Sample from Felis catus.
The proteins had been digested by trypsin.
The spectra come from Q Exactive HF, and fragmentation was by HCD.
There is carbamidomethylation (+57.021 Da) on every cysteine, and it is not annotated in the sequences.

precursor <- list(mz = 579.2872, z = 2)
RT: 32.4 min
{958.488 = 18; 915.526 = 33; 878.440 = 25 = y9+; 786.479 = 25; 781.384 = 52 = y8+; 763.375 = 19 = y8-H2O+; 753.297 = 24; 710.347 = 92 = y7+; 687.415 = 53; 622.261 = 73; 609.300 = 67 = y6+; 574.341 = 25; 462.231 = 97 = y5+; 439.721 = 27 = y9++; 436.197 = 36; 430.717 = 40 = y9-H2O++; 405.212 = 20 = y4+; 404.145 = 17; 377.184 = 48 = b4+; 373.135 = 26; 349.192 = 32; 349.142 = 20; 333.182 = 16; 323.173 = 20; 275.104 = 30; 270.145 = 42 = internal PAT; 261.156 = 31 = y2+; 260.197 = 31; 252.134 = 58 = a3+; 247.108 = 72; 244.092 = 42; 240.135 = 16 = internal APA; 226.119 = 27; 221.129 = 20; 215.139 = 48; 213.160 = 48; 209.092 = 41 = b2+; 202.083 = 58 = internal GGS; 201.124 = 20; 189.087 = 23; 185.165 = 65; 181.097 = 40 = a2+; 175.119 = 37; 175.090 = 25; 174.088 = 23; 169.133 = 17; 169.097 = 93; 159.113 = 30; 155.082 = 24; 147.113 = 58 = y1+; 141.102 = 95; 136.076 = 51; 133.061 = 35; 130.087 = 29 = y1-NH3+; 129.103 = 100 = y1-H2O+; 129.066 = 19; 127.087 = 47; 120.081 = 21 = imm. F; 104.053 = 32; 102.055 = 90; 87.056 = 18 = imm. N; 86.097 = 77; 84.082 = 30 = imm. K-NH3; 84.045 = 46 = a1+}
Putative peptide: (pyro)-QPAPATFGGSNK, 0.99
Share of listed intensity explained: 41%; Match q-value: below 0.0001; Protein's organism: Felis catus; Measured neutral mass: 1156.560 Da; Order taken from the database: Q1-P2, G9-S10
Probably co-isolated: DQEVLLQTGR (2+), giving y1+ (175.119), b2+ (244.092), b3+ (373.135), y6+ (687.415), y7+ (786.479), y8+ (915.526)